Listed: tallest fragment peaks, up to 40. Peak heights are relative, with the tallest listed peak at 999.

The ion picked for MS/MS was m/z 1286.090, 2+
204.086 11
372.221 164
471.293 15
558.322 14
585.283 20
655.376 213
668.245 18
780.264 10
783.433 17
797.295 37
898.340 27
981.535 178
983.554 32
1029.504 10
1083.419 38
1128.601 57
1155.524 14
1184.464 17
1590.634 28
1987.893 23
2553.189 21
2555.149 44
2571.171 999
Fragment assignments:
  372.221 y3
  471.293 y4
  558.322 y5
  655.376 y6
  668.245 b5
  780.264 b6-NH3
  783.433 y7
  797.295 b6
  898.340 b7
  981.535 y9
  1083.419 b9
  1128.601 y10
  1184.464 b10
  1590.634 b13
  2571.171 p
Ranking: {"VYC(+57.02)NMETGQTC(+57.02)VFPTQPSVPQK": "99%"}
Molecular formula: C110H171N29O36S3
Calculated mass: 2570.1604 Da
Bond coverage: 12 of 21
Protein: Collagen alpha-1(I) chain (Col1a1, P11087)
Location: 1278-1299
Taxon: Mus musculus

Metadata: The sample material stems from Mus musculus. The sample: material: sperm from caudal epididymis; time: 8 weeks old; multiplexed genotypes: Tmem232 knockout and wild type. Proteolysis: trypsin. These spectra were measured on timsTOF Pro. These are deconvoluted peaks, so an ion of higher charge, the precursor included, can appear at its 1+ m/z.